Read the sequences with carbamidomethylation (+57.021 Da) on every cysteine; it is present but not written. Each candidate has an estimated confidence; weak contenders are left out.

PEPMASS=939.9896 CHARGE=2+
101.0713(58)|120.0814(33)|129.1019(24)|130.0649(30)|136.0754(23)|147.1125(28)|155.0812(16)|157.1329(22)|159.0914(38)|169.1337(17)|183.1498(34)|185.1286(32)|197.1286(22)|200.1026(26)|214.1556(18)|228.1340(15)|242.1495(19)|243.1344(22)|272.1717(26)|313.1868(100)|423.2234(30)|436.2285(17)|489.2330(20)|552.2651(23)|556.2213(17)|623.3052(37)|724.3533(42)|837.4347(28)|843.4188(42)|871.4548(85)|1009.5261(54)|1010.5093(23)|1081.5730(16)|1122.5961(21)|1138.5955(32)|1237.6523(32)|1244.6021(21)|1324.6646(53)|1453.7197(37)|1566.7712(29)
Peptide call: IAQLESDLATLTAEFEK (prob. 0.99)
Molecular formula: C83H135N19O30
Theoretical neutral mass: 1877.9622 Da
Precursor mass error: +1.3 ppm
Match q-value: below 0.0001
Observed mass: 1877.965 Da
Order not fixed by the main ion series: I1-A2, S6-D7, A9-T10, F15-E16
Ions assigned:
mz,ion
101.0713,Q immonium
120.0814,F immonium
129.1019,y1-H2O
147.1125,y1
157.1329,a2
185.1286,b2
200.1026,int AQ
214.1556,int QL-CO
242.1495,int QL
243.1344,int LE
313.1868,b3
423.2234,y3
552.2651,y4
623.3052,y5
724.3533,y6
837.4347,y7
1009.5261,y9
1122.5961,y10
1138.5955,b11-NH3
1324.6646,y12
1453.7197,y13
1566.7712,y14

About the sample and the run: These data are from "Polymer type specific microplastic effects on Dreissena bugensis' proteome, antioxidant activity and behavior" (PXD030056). The specimen is from Dreissena rostriformis bugensis. Sample conditions: material: digestive gland. For digestion, trypsin was used. Acquired on Q Exactive HF-X.